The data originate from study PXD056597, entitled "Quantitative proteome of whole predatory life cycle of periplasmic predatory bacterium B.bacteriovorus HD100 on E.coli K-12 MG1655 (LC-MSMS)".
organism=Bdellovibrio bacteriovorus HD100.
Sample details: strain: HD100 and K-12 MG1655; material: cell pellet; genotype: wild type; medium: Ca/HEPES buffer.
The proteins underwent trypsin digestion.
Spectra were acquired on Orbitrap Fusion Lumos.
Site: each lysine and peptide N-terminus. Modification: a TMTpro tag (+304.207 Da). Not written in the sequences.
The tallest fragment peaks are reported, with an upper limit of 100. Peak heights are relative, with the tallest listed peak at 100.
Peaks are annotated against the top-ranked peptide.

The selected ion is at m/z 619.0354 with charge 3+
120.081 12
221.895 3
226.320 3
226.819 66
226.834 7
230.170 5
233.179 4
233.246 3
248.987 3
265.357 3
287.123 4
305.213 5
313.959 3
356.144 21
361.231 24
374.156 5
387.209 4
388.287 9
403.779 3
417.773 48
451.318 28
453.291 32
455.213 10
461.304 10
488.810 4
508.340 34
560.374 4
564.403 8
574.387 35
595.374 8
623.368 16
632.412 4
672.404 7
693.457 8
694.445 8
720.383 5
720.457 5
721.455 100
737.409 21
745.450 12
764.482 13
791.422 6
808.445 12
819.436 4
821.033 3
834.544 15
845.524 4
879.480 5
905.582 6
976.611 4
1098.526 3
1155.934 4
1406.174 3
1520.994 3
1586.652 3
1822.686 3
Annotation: y(1) +K = 451.318, y(2) +G = 508.340, y(3) +D = 623.368, y(4) +N = 737.409, y(5) +A = 808.445, y(6) +A = 879.480, b(2) +GV = 461.304, b(3) +I = 574.387, b(4) +F = 721.455, b(5) +I = 834.544, b(6) +A = 905.582, b(7) +A = 976.611, y(4)-NH3 = 720.383, y(5)-NH3 = 791.422, a(4) = 693.457, imm F = 120.081, whole tag = 305.213
Best match: GVIFIAAAANDGK
Confidence: high
Other candidates: -
Error: -0.9 ppm | Matched intensity: 47% | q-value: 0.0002 | Taxon: Bdellovibrio bacteriovorus | Order taken from the database: G1-V2